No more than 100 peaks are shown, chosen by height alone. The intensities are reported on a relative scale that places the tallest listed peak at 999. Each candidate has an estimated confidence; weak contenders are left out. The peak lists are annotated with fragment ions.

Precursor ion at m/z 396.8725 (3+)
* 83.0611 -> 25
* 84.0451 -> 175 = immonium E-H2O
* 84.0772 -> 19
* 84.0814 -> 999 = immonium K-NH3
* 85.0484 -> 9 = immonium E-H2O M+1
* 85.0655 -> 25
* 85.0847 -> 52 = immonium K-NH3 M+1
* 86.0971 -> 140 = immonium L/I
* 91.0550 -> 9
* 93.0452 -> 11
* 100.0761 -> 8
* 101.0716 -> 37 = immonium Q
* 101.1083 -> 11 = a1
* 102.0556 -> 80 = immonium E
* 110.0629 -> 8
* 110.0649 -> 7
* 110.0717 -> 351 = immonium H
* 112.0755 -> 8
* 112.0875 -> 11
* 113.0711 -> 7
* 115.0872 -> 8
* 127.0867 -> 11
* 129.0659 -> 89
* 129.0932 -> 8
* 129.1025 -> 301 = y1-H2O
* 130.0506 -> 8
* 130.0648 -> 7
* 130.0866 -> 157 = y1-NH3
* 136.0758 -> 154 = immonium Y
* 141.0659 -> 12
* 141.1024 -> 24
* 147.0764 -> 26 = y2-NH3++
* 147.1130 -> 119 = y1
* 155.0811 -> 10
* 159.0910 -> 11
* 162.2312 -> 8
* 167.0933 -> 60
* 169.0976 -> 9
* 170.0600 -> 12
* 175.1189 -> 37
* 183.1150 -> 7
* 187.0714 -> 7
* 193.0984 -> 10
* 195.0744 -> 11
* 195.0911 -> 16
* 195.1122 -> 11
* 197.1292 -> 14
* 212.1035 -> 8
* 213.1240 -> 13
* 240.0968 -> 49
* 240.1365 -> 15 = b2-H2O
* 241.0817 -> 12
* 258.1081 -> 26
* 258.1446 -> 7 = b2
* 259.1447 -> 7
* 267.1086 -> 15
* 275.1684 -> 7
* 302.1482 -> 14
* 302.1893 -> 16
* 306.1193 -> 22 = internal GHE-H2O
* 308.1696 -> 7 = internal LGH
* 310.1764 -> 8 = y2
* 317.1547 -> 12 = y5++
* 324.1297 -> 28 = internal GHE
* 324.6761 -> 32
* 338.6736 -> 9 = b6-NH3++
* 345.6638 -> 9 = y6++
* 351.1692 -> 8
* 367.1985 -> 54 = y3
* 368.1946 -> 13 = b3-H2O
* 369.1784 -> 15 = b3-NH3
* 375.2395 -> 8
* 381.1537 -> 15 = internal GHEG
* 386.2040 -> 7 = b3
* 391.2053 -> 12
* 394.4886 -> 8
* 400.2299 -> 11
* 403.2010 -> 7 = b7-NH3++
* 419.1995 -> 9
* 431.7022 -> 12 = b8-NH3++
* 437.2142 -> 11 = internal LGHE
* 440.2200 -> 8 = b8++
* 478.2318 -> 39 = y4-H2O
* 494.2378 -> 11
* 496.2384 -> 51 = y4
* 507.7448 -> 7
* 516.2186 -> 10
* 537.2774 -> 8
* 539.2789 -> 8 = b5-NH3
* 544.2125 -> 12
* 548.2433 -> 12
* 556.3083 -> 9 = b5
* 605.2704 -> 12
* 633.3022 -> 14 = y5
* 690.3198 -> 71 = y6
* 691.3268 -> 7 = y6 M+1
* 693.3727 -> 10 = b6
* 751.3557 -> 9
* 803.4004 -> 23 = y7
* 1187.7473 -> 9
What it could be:
* KEQLGHEGYK (very strong)
Modified residues: none; Elemental formula: C52H81N15O17; Calculated monoisotopic mass: 1187.5935 Da; Intensity explained: 78%; Bonds covered: 8 of 9; Precursor neutral mass: 1187.596 Da

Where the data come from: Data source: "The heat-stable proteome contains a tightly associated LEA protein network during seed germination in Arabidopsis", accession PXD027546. Sample: Arabidopsis thaliana. The sample: strain: Col-0; genotype: wild type; extract: heat-stable protein fraction. Proteins were subjected to digestion with trypsin. The fragmentation method was HCD, and the measurements were made on Q Exactive HF.